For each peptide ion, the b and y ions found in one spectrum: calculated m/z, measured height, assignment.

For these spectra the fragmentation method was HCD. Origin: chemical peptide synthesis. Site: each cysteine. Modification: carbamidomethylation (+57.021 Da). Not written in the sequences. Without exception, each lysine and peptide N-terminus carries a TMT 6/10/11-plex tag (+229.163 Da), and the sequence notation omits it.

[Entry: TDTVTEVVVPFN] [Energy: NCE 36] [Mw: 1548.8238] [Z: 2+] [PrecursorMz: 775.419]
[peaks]
Peak: 1173.656 / 160 = b9
Peak: 1074.588 / 759 = b8
Peak: 975.520 / 969 = b7
Peak: 876.451 / 999 = b6
Peak: 747.409 / 170 = b5
Peak: 646.361 / 320 = b4
Peak: 547.292 / 130 = b3
Peak: 476.250 / 70 = y4
Peak: 446.245 / 160 = b2
Peak: 377.182 / 889 = y3
Peak: 331.218 / 40 = b1
Peak: 280.129 / 440 = y2
Peak: 133.061 / 100 = y1

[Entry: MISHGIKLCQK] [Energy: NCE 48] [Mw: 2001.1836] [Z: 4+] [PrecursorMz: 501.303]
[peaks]
Peak: 777.449 / 110 = y4
Peak: 755.407 / 90 = b5
Peak: 698.386 / 50 = b4
Peak: 664.365 / 220 = y3
Peak: 652.910 / 80 = y7++
Peak: 567.857 / 70 = y5++
Peak: 561.327 / 909 = b3
Peak: 504.334 / 170 = y2
Peak: 474.295 / 679 = b2
Peak: 409.255 / 30 = b7+++
Peak: 378.207 / 250 = b5++
Peak: 376.276 / 410 = y1
Peak: 361.211 / 999 = b1
Peak: 349.696 / 260 = b4++

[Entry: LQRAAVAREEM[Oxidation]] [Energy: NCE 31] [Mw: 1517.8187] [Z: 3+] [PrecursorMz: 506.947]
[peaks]
Peak: 892.419 / 244 = y8
Peak: 821.382 / 244 = y7
Peak: 750.345 / 311 = y6
Peak: 677.394 / 178 = b10++
Peak: 651.277 / 422 = y5
Peak: 580.240 / 67 = y4
Peak: 548.351 / 111 = b8++
Peak: 470.301 / 333 = b7++
Peak: 434.782 / 266 = b6++
Peak: 385.248 / 111 = b5++
Peak: 375.676 / 67 = y6++
Peak: 349.729 / 111 = b4++
Peak: 343.254 / 289 = b1
Peak: 314.211 / 999 = b3++
Peak: 166.053 / 466 = y1

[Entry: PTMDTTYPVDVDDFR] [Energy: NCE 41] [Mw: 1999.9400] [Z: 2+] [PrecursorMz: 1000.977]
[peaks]
Peak: 1327.616 / 30 = y11
Peak: 1125.521 / 10 = y9
Peak: 1039.497 / 40 = b7
Peak: 962.458 / 40 = y8
Peak: 876.433 / 90 = b6
Peak: 775.386 / 70 = b5
Peak: 766.337 / 20 = y6
Peak: 674.338 / 210 = b4
Peak: 651.310 / 200 = y5
Peak: 559.311 / 40 = b3
Peak: 552.241 / 20 = y4
Peak: 437.214 / 170 = y3
Peak: 428.271 / 120 = b2
Peak: 322.187 / 999 = y2
Peak: 175.119 / 220 = y1

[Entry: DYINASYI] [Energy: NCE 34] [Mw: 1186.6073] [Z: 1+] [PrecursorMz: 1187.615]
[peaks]
Peak: 1056.520 / 70 = b7
Peak: 893.457 / 340 = b6
Peak: 806.425 / 430 = b5
Peak: 735.387 / 819 = b4
Peak: 621.345 / 559 = b3
Peak: 508.260 / 999 = b2
Peak: 345.197 / 739 = b1
Peak: 295.165 / 20 = y2

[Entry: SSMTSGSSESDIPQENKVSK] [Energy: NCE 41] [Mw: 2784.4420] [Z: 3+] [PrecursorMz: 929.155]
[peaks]
Peak: 1398.626 / 100 = b12
Peak: 1387.831 / 310 = y8
Peak: 1290.778 / 50 = y7
Peak: 1285.542 / 999 = b11
Peak: 1170.515 / 70 = b10
Peak: 1162.720 / 90 = y6
Peak: 1083.483 / 120 = b9
Peak: 1075.571 / 20 = y16++
Peak: 1033.677 / 120 = y5
Peak: 954.440 / 160 = b8
Peak: 919.634 / 70 = y4
Peak: 916.512 / 10 = y12++
Peak: 867.408 / 300 = b7
Peak: 851.991 / 20 = y11++
Peak: 780.376 / 310 = b6
Peak: 750.961 / 120 = y9++
Peak: 723.354 / 290 = b5
Peak: 694.419 / 669 = y8++
Peak: 645.893 / 50 = y7++
Peak: 636.322 / 500 = b4
Peak: 581.863 / 90 = y6++
Peak: 562.376 / 330 = y3
Peak: 535.275 / 490 = b3
Peak: 517.342 / 170 = y5++
Peak: 463.308 / 569 = y2
Peak: 460.321 / 80 = y4++
Peak: 404.234 / 480 = b2
Peak: 376.276 / 340 = y1
Peak: 317.202 / 330 = b1